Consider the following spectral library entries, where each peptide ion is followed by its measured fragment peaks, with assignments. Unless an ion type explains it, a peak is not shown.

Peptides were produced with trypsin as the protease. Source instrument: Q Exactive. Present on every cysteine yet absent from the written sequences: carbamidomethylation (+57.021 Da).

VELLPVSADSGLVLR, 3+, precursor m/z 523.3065
131.082	8	SA-28 internal
159.077	14	SA internal
169.134	34	PV-28 internal
175.120	26	y1
197.129	12	PV internal
201.124	43	a2
229.119	62	b2
243.135	9	EL internal
266.148	9	PVS-18 internal
274.103	11	SAD internal
284.161	10	PVS internal
288.203	25	y2
342.204	95	b3
387.271	59	y3
427.292	25	a4
455.288	57	b4
470.226	32	PVSAD internal
500.357	24	y4
548.313	9	y11-18^2
552.342	12	b5
557.381	78	y5
644.411	88	y6
651.404	10	b6
759.435	100	y7
830.473	34	y8
899.498	14	y9-18
917.508	75	y9
1016.584	7	y10
Probability correct: 0.99

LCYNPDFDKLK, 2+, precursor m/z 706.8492
120.081	14	immonium F
129.103	52	y1-18
130.086	10	y1-17
133.044	9	immonium C(cam)
136.076	52	immonium Y
147.113	44	y1
246.127	26	a2
260.199	9	y2
274.122	100	b2
641.789	9	y10-17^2
650.303	12	y10^2
716.359	9	PDFDKL internal
862.468	93	y7
976.507	34	y8
1139.583	74	y9
Probability correct: 0.99

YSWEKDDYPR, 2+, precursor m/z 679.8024
136.076	56	immonium Y
159.092	100	immonium W
175.119	16	y1
223.108	35	a2
240.135	9	EK-18 internal
246.124	10	SW-28 internal
251.102	19	b2
255.145	13	y2-17
256.108	3	SW-18 internal
258.144	4	EK internal
272.172	20	y2
274.119	12	SW internal
316.129	13	WE internal
388.682	3	y6-17^2
397.194	4	y6^2
419.172	20	b3-18
435.235	72	y3
437.178	9	b3
452.714	3	y7-18^2
461.720	4	y7^2
538.229	4	a4
546.245	13	y8-17^2
548.215	3	b4-18
550.261	36	y4
554.758	71	y8^2
559.251	3	WEKD internal
566.226	4	b4
589.268	4	y9-18^2
589.769	4	y9-18^2+i
598.273	76	y9^2
665.284	49	y5
670.804	29	precursor-18^2
793.385	76	y6
809.347	10	b6
922.432	67	y7
924.381	27	b7
1087.434	5	b8
1108.505	38	y8
1195.524	11	y9
Probability correct: 0.99

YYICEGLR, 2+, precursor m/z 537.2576
86.097	39	immonium L/I
136.076	100	immonium Y
175.120	9	y1
299.139	68	a2
327.135	23	b2
345.226	10	y3
374.194	4	y6^2
474.269	7	y4
634.299	51	y5
747.383	74	y6
910.445	17	y7
Probability correct: 0.99

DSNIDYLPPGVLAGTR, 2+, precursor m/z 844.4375
136.076	4	immonium Y
200.140	2	NI-28 internal
203.067	1	b2
228.135	2	NI internal
279.097	2	DY internal
299.100	4	b3-18
317.110	9	b3
343.163	2	NID internal
392.180	2	IDY internal
402.201	3	a4
412.183	2	b4-18
413.168	2	b4-17
430.194	7	b4
434.258	4	y9^2
517.310	3	y5
527.208	2	b5-18
528.197	3	b5-17
545.221	5	b5
680.289	2	a6
690.270	3	b6-18
691.262	5	b6-17
708.284	8	b6
770.455	4	y8
803.362	2	b7-18
804.346	4	b7-17
821.369	7	b7
849.497	2	y9-18
867.507	100	y9
980.591	15	y10
1143.657	8	y11
1258.681	16	y12
1371.767	1	y13
Probability correct: 0.99